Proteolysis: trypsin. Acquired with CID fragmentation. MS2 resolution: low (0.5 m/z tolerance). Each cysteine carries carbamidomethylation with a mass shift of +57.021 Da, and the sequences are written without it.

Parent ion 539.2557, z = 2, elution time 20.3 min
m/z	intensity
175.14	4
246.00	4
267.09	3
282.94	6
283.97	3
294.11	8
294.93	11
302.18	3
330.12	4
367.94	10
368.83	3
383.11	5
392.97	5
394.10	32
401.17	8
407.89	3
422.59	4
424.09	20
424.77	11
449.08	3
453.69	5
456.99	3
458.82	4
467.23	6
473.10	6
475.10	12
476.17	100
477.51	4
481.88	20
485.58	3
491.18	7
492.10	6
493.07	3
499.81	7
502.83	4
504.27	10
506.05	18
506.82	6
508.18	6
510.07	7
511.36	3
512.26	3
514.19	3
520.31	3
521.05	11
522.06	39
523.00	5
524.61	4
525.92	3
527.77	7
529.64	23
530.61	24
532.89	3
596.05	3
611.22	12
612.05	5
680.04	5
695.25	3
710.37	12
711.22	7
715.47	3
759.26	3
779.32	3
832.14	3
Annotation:
175.14	y1
246.00	y2
367.94	b3
368.83	b3 13C
383.11	y3
424.09	y7^2
449.08	b4-H2O
467.23	b4
481.88	y8^2
596.05	b5
611.22	y5
612.05	y5 13C
695.25	b6
710.37	y6
711.22	y6 13C
832.14	b7
Best match: DDHVEVHAR
Assignment confidence: 99%
Alternative assignments: none found
Modifications: none; Calculated monoisotopic mass: 1076.4999 Da; Matched intensity: 21%; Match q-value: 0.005; Specificity: one end was not made by the enzyme